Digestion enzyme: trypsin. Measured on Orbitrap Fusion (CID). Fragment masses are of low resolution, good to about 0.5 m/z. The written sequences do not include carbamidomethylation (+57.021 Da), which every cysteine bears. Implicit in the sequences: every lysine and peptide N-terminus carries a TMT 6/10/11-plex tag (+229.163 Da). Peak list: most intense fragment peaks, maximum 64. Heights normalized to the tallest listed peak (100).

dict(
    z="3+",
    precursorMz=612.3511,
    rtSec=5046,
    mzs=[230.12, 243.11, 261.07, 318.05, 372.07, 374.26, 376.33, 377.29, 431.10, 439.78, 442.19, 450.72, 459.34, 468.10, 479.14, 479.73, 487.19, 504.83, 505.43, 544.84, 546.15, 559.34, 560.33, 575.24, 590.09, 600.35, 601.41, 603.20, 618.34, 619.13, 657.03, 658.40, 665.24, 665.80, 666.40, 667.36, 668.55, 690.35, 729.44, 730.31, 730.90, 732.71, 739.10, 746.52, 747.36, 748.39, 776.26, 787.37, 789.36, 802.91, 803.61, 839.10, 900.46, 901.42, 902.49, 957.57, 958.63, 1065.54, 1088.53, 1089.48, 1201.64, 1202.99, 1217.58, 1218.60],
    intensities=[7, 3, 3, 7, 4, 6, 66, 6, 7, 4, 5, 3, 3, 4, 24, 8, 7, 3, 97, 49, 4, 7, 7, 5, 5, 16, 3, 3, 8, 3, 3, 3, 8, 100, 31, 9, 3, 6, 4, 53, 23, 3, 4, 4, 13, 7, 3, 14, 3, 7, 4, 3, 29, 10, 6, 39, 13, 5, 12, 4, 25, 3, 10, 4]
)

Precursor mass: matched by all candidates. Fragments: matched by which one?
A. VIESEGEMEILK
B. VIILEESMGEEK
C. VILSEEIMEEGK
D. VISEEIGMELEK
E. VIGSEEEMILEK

D, namely VISEEIGMELEK.

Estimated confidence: very high, 99%
Assignments:
376.33 → y1
505.43 → y2
618.34 → y3
747.36 → y4
374.26 → y4^2
439.78 → y5^2
658.40 → b4
787.37 → b5
900.46 → b6
450.72 → b6^2
957.57 → b7
479.14 → b7^2
1088.53 → b8
544.84 → b8^2
1217.58 → b9
665.80 → b10^2
730.31 → b11^2
729.44 → y4-H2O
600.35 → y3-H2O or b9-H2O^2
377.29 → y1 iso1
748.39 → y4 iso1
901.42 → b6 iso1
958.63 → b7 iso1
1089.48 → b8 iso1
1218.60 → b9 iso1